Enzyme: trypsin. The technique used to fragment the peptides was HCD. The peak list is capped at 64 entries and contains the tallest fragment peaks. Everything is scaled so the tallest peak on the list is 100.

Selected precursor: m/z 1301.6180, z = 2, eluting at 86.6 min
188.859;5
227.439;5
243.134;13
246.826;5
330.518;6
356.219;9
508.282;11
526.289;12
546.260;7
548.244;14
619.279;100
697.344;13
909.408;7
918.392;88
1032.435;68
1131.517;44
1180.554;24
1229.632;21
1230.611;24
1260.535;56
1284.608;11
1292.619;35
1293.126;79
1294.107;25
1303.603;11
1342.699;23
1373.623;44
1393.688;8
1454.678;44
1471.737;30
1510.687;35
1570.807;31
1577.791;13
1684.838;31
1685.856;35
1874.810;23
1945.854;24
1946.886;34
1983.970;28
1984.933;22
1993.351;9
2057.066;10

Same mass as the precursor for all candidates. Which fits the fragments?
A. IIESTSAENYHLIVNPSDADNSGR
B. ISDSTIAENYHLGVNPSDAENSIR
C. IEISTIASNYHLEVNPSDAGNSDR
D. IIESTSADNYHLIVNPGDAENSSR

Candidate C, IEISTIASNYHLEVNPSDAGNSDR.

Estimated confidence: very high, 99%
Explained peaks:
548.244  y5
619.279  y6
918.392  y9
1032.435  y10
1131.517  y11
1260.535  y12
1373.623  y13
1510.687  y14
1874.810  y17
1945.854  y18
1180.554  y22^2+
243.134  b2
356.219  b3
1229.632  b11
1342.699  b12
1471.737  b13
1570.807  b14
1684.838  b15
1983.970  b18
526.289  b5-H2O
1292.619  precursor-H2O^2+
1293.126  precursor-NH3^2+